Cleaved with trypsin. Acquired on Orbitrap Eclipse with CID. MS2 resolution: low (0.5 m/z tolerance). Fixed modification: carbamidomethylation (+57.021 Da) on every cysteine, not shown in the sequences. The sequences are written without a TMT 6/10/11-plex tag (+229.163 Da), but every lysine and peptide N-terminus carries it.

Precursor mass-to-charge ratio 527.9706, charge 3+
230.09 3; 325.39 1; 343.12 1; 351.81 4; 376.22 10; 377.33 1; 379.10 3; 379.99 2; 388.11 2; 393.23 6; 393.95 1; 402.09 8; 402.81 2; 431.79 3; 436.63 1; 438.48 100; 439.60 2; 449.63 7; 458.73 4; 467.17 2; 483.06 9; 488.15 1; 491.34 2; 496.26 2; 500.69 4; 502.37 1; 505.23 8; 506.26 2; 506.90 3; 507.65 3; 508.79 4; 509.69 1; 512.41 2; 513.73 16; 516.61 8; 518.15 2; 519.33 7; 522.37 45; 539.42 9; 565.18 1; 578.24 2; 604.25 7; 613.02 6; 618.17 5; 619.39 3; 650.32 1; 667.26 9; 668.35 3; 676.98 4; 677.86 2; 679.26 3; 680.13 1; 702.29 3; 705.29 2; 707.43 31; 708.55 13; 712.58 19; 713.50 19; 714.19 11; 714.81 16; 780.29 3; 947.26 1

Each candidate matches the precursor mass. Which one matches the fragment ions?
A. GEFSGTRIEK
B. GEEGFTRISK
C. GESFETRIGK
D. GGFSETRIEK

Option D.

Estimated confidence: confident
Marked peaks: 376.22 [y1]; 377.33 [y1 13C]; 438.48 [y5++]; 483.06 [b7++]; 491.34 [b3]; 505.23 [y2]; 506.26 [y2 13C]; 539.42 [b8++]; 578.24 [b4]; 707.43 [b5]; 708.55 [b5 13C]